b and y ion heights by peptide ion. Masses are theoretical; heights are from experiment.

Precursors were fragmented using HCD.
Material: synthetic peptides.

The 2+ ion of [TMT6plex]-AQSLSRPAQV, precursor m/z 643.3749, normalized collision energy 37
moz:985.543, height:0.44, ann:y9
moz:872.515, height:0.07, ann:b6
moz:857.484, height:0.52, ann:y8
moz:770.452, height:0.15, ann:y7
moz:716.414, height:0.37, ann:b5
moz:657.368, height:0.19, ann:y6
moz:584.835, height:0.37, ann:b9++
moz:570.336, height:0.11, ann:y5
moz:520.806, height:0.22, ann:b8++
moz:516.298, height:0.59, ann:b3
moz:485.288, height:0.04, ann:b7++
moz:436.761, height:1.00, ann:b6++
moz:429.266, height:0.48, ann:b2
moz:414.235, height:0.52, ann:y4
moz:317.182, height:0.07, ann:y3
moz:301.207, height:0.81, ann:b1
moz:246.145, height:0.26, ann:y2

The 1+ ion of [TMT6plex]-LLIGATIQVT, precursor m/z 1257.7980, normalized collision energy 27
moz:1138.740, height:1.00, ann:b9
moz:1039.671, height:0.80, ann:b8
moz:915.551, height:0.04, ann:y9
moz:911.613, height:0.50, ann:b7
moz:802.467, height:0.03, ann:y8
moz:798.529, height:0.44, ann:b6
moz:697.481, height:0.27, ann:b5
moz:626.444, height:0.12, ann:b4
moz:569.422, height:0.33, ann:b3
moz:456.338, height:0.13, ann:b2
moz:347.193, height:0.01, ann:y3
moz:343.254, height:0.05, ann:b1

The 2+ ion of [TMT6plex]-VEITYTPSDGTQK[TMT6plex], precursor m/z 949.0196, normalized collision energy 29
moz:1568.801, height:0.21, ann:y12
moz:1521.763, height:0.06, ann:b12
moz:1439.758, height:0.14, ann:y11
moz:1393.705, height:0.05, ann:b11
moz:1326.674, height:0.36, ann:y10
moz:1235.636, height:0.46, ann:b9
moz:1225.626, height:0.24, ann:y9
moz:1120.609, height:0.01, ann:b8
moz:1062.563, height:0.38, ann:y8
moz:961.515, height:1.00, ann:y7
moz:936.524, height:0.80, ann:b6
moz:864.462, height:0.04, ann:y6
moz:835.476, height:0.39, ann:b5
moz:777.430, height:0.06, ann:y5
moz:672.413, height:0.31, ann:b4
moz:662.403, height:0.86, ann:y4
moz:605.382, height:0.04, ann:y3
moz:571.365, height:0.42, ann:b3
moz:504.334, height:0.07, ann:y2
moz:481.261, height:0.02, ann:y7++
moz:458.281, height:0.42, ann:b2
moz:376.276, height:0.15, ann:y1
moz:329.239, height:0.27, ann:b1

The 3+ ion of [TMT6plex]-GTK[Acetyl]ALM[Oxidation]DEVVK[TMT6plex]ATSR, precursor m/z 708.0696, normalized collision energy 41
moz:1233.700, height:0.09, ann:y9
moz:1133.571, height:0.03, ann:b8
moz:1118.673, height:0.10, ann:y8
moz:1004.528, height:0.03, ann:b7
moz:989.630, height:0.06, ann:y7
moz:890.562, height:0.14, ann:y6
moz:791.494, height:0.15, ann:y5
moz:742.466, height:0.38, ann:b5
moz:629.382, height:1.00, ann:b4
moz:617.354, height:0.09, ann:y9++
moz:559.840, height:0.64, ann:y8++
moz:558.345, height:0.64, ann:b3
moz:495.319, height:0.21, ann:y7++
moz:445.785, height:0.11, ann:y6++
moz:445.254, height:0.03, ann:b6++
moz:434.236, height:0.22, ann:y4
moz:396.250, height:0.04, ann:y5++
moz:388.239, height:0.20, ann:b2
moz:371.737, height:0.07, ann:b5++
moz:363.199, height:0.09, ann:y3
moz:315.195, height:0.10, ann:b4++
moz:287.192, height:0.17, ann:b1
moz:279.676, height:0.11, ann:b3++
moz:262.151, height:0.13, ann:y2
moz:175.119, height:0.46, ann:y1

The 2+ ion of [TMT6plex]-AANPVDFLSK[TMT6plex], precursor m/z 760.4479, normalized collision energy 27
moz:1219.688, height:0.19, ann:y9
moz:1148.651, height:0.23, ann:y8
moz:1144.620, height:0.08, ann:b9
moz:1057.588, height:0.14, ann:b8
moz:1034.608, height:0.70, ann:y7
moz:944.504, height:0.12, ann:b7
moz:937.556, height:0.05, ann:y6
moz:838.487, height:0.23, ann:y5
moz:797.435, height:0.98, ann:b6
moz:723.460, height:1.00, ann:y4
moz:682.409, height:0.19, ann:b5
moz:583.340, height:0.04, ann:b4
moz:576.392, height:0.14, ann:y3
moz:574.829, height:0.02, ann:y8++
moz:517.808, height:0.04, ann:y7++
moz:486.287, height:0.92, ann:b3
moz:463.308, height:0.30, ann:y2
moz:376.276, height:0.19, ann:y1
moz:372.244, height:0.34, ann:b2
moz:301.207, height:0.30, ann:b1

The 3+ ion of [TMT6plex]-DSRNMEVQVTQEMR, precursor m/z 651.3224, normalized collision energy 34
moz:1364.630, height:0.04, ann:y11
moz:1250.587, height:0.04, ann:y10
moz:1189.583, height:0.02, ann:b8
moz:1119.546, height:0.03, ann:y9
moz:990.504, height:0.15, ann:y8
moz:962.456, height:0.05, ann:b6
moz:891.435, height:0.26, ann:y7
moz:889.424, height:0.10, ann:b13++
moz:823.904, height:0.56, ann:b12++
moz:804.385, height:0.63, ann:y13++
moz:763.377, height:0.26, ann:y6
moz:759.383, height:0.24, ann:b11++
moz:695.353, height:0.28, ann:b10++
moz:664.308, height:0.33, ann:y5
moz:644.829, height:0.36, ann:b9++
moz:595.295, height:0.57, ann:b8++
moz:588.330, height:0.02, ann:b3
moz:563.261, height:0.11, ann:y4
moz:531.266, height:0.19, ann:b7++
moz:481.732, height:0.43, ann:b6++
moz:435.202, height:0.07, ann:y3
moz:432.229, height:0.04, ann:b2
moz:417.210, height:0.06, ann:b5++
moz:351.690, height:0.11, ann:b4++
moz:345.197, height:0.51, ann:b1
moz:306.159, height:1.00, ann:y2
moz:294.669, height:0.14, ann:b3++
moz:175.119, height:0.59, ann:y1

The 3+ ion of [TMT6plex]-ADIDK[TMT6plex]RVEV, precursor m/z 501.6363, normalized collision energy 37
moz:644.345, height:0.48, ann:b4
moz:601.851, height:0.03, ann:y8++
moz:544.337, height:0.22, ann:y7++
moz:529.318, height:0.08, ann:b3
moz:502.298, height:0.63, ann:y4
moz:501.305, height:0.39, ann:b5++
moz:487.795, height:0.02, ann:y6++
moz:430.282, height:1.00, ann:y5++
moz:416.234, height:0.36, ann:b2
moz:301.207, height:0.04, ann:b1
moz:247.129, height:0.01, ann:y2
moz:118.086, height:0.02, ann:y1

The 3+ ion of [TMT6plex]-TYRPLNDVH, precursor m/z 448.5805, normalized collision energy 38
moz:594.832, height:0.02, ann:b8++
moz:545.298, height:1.00, ann:b7++
moz:494.281, height:0.05, ann:b2
moz:487.785, height:0.09, ann:b6++
moz:484.215, height:0.01, ann:y4
moz:430.763, height:0.03, ann:b5++
moz:331.218, height:0.05, ann:b1
moz:325.695, height:0.05, ann:b3++
moz:255.145, height:0.11, ann:y2
moz:156.077, height:0.65, ann:y1